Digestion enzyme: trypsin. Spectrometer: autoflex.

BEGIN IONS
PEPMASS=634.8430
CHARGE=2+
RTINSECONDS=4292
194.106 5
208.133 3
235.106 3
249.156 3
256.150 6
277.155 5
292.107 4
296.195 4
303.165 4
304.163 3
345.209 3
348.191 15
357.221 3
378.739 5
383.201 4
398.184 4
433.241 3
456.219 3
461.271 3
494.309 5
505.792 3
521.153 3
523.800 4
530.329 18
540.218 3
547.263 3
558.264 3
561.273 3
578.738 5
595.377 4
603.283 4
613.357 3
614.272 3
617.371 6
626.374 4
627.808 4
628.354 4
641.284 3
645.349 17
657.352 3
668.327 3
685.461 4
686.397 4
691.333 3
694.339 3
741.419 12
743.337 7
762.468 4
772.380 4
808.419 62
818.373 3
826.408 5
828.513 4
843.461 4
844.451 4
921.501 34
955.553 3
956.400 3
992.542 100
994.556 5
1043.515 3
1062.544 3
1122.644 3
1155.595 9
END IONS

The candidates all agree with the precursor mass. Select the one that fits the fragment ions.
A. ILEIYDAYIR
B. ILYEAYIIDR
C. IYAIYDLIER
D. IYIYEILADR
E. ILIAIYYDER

C: IYAIYDLIER.

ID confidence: 99%
Peak annotations: internal-YA at 235.106; a2 at 249.156; b2 at 277.155; y2 at 304.163; b3 at 348.191; b4 at 461.271; y4 at 530.329; y5 at 645.349; y6 at 808.419; y7 at 921.501; y8 at 992.542; y9 at 1155.595